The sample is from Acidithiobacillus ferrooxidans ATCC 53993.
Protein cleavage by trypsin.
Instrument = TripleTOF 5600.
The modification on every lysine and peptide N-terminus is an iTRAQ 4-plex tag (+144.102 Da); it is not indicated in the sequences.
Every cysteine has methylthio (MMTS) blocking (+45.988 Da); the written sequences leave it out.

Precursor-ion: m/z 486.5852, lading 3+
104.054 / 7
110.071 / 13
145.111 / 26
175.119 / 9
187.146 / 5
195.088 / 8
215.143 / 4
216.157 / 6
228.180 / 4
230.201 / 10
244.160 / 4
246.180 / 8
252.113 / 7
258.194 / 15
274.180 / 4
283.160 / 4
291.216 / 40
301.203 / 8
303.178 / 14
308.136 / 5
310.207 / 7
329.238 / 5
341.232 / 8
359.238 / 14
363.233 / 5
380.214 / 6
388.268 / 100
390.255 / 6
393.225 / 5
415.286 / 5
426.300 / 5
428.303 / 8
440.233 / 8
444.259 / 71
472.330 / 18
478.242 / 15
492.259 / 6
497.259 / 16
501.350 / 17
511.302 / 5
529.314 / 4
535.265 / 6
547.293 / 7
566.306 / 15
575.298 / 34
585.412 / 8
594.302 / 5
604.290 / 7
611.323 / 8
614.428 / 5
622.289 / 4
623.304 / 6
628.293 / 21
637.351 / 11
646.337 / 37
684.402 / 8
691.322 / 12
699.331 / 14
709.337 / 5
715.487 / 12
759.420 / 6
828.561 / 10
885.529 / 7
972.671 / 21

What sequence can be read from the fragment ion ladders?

Precursor: m/z 486.5852; charge: 3+; neutral mass: 1456.734 Da.

y series, read from the C-terminus, beginning at water plus a proton (19.018):
y1 175.119: +156.101 = R
y 303.178: +128.059 = a gap (could be Q, or A + G, in either order)
y 440.233: +137.055 = H
y 497.259: +57.026 = G
y 628.293: +131.034 = M
y 699.331: +71.038 = A
From the final y ion to the whole peptide (MH+): 758.41 = a gap, left open

b series from the N-terminal end, starting value H+ (1.007):
b1 258.194: +257.187 = L/I with the terminal +144.10
b 444.259: +186.065 = a gap (could be W, or A + D, or E + G, in either order)
b 575.298: +131.039 = M
b 646.337: +71.039 = A
b 759.420: +113.083 = L/I

These steps get as far as L[186.065]MALAMGH[128.059]R, leaving the gaps open. Any L could be I.

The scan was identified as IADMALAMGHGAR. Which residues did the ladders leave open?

AD accounts for the 186.065 gap (calc. 186.064).
GA accounts for the 128.059 gap (calc. 128.059).
Total: 1456.740 Da calculated, 1456.734 Da from the precursor.

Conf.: 0.99
Fragment assignments: y1 = 175.119; y3 = 303.178; y4 = 440.233; y5 = 497.259; y6 = 628.293; y7 = 699.331; b1 = 258.194; b3 = 444.259; b4 = 575.298; b5 = 646.337; b6 = 759.420; a1 = 230.201; Imm-M = 104.054; Imm-H = 110.071; tag ion = 145.111